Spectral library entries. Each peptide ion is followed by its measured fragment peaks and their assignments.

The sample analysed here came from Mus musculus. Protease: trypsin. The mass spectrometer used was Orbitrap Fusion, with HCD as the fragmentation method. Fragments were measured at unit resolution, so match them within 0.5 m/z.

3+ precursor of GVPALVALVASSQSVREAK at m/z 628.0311
129.16 ... 39 <a2 or y1-H2O>
136.18 ... 17
141.16 ... 16
169.13 ... 30
185.19 ... 12
187.13 ... 11
201.19 ... 8 <y2-NH3>
218.18 ... 8 <y2>
282.25 ... 24
284.23 ... 12
353.28 ... 9
381.29 ... 12
452.40 ... 12
496.40 ... 9 <y9++>
531.91 ... 7 <y10++>
565.41 ... 10
571.36 ... 10
572.49 ... 10
576.27 ... 100 <y17+++>
581.43 ... 13 <y11++>
637.81 ... 16 <y12++>
673.61 ... 48 <y13++>
674.49 ... 9
689.38 ... 9 <y6>
722.88 ... 26 <y14++>
723.55 ... 25
727.06 ... 15
754.55 ... 9
765.05 ... 10
779.69 ... 64 <y15++>
815.25 ... 40 <y16++>
816.10 ... 7
817.55 ... 7 <y7>
857.60 ... 7
863.75 ... 49 <y17++>
864.62 ... 13
991.58 ... 12 <y9>
1062.62 ... 19 <y10>
1063.60 ... 10 <y10 M+1>
1161.64 ... 9 <y11>
Posterior probability: 99%

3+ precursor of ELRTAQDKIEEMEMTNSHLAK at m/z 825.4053
129.10 ... 31 <y1-H2O>
218.18 ... 18 <y2>
291.17 ... 22
478.29 ... 18
519.54 ... 23
528.49 ... 42 <b9++>
548.28 ... 25
549.28 ... 24
592.63 ... 40 <y15+++ or b10++>
593.45 ... 19
657.45 ... 28 <b11++>
658.18 ... 22
659.20 ... 19
669.49 ... 20 <y6>
676.39 ... 44
685.17 ... 17
700.32 ... 35
706.36 ... 38
723.02 ... 29 <b12++>
770.47 ... 34 <y7>
776.75 ... 45 <b20+++ or y20-H2O+++>
782.68 ... 35 <y20+++>
813.62 ... 25
814.50 ... 47 <b7>
815.54 ... 30 <b7 M+1>
819.70 ... 100 <p-H2O+++>
862.47 ... 24
901.51 ... 36 <y8>
914.48 ... 66
915.50 ... 28
942.55 ... 24 <b8>
1004.28 ... 21 <b17++>
1030.55 ... 37 <y9>
1031.49 ... 19 <y9 M+1>
1058.61 ... 22
1059.59 ... 18
1072.77 ... 29 <b18++>
1129.33 ... 21 <b19++>
1161.53 ... 22 <y10>
1290.61 ... 21 <y11>
Posterior probability: 99%